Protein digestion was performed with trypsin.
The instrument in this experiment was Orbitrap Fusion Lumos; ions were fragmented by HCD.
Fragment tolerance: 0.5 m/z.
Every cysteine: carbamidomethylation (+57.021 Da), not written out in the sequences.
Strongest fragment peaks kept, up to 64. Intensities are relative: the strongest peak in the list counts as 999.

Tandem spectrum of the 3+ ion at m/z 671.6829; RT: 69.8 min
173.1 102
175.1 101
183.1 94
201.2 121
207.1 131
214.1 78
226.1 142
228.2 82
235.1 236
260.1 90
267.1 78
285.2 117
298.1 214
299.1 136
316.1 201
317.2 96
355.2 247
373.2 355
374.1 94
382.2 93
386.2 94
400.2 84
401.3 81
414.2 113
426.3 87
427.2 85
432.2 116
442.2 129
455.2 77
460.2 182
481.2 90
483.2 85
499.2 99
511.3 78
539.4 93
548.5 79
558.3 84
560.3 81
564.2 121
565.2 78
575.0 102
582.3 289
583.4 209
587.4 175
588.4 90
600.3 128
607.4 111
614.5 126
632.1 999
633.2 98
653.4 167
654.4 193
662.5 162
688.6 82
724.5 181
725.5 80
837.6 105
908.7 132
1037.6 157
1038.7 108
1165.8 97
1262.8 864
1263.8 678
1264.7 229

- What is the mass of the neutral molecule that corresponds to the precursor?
  Result 2012.027 Da; calc: (m/z − 1.00728) × 3.

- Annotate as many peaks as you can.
  175.1,y1
201.2,y3++
587.4,y4
724.5,y5
837.6,y6
908.7,y7
455.2,y7++
1037.6,y8
1165.8,y9
1262.8,y10
632.1,y10++
688.6,y11++
235.1,b2
207.1,a2
588.4,y4 isotope
725.5,y5 isotope
1038.7,y8 isotope
1263.8,y10 isotope

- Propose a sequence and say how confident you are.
  M[Oxidation]SSGSATIPQEALHWLLR
Confidence: confident